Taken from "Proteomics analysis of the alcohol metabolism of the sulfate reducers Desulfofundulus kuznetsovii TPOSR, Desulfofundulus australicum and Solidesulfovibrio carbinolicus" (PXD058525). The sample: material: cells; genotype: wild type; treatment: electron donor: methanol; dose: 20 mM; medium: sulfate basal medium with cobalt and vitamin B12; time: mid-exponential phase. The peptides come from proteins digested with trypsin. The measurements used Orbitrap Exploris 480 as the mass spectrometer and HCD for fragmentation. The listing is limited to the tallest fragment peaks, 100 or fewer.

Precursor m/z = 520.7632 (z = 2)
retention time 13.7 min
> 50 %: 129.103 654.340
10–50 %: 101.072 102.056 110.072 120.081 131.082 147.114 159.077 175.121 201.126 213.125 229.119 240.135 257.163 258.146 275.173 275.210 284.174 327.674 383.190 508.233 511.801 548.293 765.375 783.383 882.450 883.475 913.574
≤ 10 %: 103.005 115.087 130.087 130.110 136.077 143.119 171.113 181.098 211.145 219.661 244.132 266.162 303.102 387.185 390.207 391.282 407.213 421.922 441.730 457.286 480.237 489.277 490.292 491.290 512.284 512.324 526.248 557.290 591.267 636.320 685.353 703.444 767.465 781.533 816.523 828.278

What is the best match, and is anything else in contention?
SAVEPSWHK
Reliability: 0.99

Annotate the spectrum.
ion	m/z
imm(E)	102.056
imm(H)	110.072
y1-H2O	129.103
y1-NH3	130.087
a2	131.082
int(AV-CO)	143.119
y1	147.114
b2	159.077
int(AV)	171.113
int(VE-CO)	201.126
int(VE)	229.119
b3-H2O	240.135
b3	258.146
y2-H2O	266.162
y2	284.174
y5(2+)	327.674
y6-H2O(2+)	383.190
y7(2+)	441.730
int(PSWH)	508.233
y4	557.290
y5	654.340
y6-H2O	765.375
y6	783.383
y7	882.450

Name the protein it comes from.
Uncharacterized protein (C3Y92_13520, A0A4P6HN62, Solidesulfovibrio carbinolicus), residues 12 to 20.